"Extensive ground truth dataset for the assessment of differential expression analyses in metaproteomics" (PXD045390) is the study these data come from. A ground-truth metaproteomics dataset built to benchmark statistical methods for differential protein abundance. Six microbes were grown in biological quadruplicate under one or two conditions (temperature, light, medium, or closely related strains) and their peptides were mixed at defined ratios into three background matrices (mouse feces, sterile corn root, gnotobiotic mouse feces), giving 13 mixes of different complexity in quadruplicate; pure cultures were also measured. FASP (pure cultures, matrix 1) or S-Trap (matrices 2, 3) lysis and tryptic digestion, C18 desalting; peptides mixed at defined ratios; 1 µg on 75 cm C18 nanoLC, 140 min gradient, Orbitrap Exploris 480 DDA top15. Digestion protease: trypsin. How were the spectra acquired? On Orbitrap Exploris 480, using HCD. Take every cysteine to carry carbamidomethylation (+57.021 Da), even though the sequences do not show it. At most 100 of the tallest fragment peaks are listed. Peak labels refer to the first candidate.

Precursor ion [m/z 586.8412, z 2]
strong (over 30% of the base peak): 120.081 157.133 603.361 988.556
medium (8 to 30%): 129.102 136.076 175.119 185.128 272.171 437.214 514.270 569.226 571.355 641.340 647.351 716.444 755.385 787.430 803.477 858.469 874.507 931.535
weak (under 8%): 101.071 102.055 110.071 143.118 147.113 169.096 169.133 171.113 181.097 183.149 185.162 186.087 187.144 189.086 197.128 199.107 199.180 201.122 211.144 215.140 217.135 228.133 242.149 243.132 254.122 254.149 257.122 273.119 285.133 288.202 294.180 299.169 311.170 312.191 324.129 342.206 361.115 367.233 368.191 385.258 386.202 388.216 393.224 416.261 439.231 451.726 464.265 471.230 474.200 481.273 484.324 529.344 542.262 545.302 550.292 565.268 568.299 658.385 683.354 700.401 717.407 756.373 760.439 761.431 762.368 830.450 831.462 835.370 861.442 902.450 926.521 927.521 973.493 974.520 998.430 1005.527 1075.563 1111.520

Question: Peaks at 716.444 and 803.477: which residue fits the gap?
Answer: Difference 87.033, in line with serine (S) (residue mass 87.032).

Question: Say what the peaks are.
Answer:
y1 175.119
y3 393.224
y5 603.361
y6 716.444
y7 803.477
y8 874.507
y9 931.535
y10 988.556
b2 185.128
b3 242.149
b4 299.169
b10 927.521
b6-18 439.231
a2 157.133
int(IG-28) 143.118
int(IG) 171.113
int(LP-28) 183.149
int(GGA) 186.087
int(SL) 201.122
int(LP) 211.144
int(IGG) 228.133
int(GGAS) 273.119
immonium F 120.081

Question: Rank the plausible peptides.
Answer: AIGGASLPIFAR (99%)
Further peaks fit a co-eluting peptide: HFLSGVNFASESVIPR, charge 3, m/z 587.31; its peaks: y2 272.171, b2 285.133, y3 385.258, y4 484.324, y5 571.355, b6 641.340, y6 700.401, b7 755.385, y7 787.430, y8 858.469, b8 902.450, b9 973.493